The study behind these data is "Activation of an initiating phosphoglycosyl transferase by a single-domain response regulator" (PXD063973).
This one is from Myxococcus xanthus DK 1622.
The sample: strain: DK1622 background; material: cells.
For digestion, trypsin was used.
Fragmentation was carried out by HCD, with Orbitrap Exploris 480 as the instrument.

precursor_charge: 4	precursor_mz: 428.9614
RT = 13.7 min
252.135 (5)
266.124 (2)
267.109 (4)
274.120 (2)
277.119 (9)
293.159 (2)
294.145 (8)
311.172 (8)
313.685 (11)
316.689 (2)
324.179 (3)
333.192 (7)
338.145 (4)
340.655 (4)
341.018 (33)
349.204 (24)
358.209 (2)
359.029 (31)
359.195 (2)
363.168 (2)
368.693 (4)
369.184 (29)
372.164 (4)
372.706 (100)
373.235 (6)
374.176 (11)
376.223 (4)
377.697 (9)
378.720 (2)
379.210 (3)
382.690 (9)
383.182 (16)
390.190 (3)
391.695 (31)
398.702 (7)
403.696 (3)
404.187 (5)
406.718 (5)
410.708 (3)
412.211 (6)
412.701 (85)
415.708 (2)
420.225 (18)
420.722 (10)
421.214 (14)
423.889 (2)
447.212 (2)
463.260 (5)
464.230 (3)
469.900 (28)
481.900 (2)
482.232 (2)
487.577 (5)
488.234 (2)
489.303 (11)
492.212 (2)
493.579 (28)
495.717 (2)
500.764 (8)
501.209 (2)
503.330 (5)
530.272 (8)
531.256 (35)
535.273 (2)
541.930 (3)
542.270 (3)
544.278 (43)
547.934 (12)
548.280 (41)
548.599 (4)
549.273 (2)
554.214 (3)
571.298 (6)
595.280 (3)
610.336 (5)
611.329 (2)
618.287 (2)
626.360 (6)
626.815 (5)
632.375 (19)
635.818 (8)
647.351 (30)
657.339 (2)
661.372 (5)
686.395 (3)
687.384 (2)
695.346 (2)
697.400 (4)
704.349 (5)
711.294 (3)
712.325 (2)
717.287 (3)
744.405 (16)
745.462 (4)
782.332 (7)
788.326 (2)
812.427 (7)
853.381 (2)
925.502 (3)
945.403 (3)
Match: AYAHESELDAHLQTK (prob. 0.99)
Theoretical neutral mass: 1711.8166 Da
Precursor error: -0.0 ppm
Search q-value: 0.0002
Protein match: NADH-quinone oxidoreductase subunit D (nuoD, Q1D8S7)
Position in protein: 16-30
Precursor neutral mass: 1711.816 Da
Peptide ends: one end was not made by the enzyme
Interpreted peaks:
313.69,y5++
349.20,y6++
358.21,y3-H2O+
359.20,y3-NH3+
376.22,y3+
406.72,y7++
463.26,y8++
469.90,y12+++
489.30,y4+
493.58,y13+++
547.93,y14+++
571.30,y10++
626.36,y5+
626.82,y11-H2O++
635.82,y11++
695.35,y12-H2O++
697.40,y6+
704.35,y12++
788.33,b7+
812.43,y7+
925.50,y8+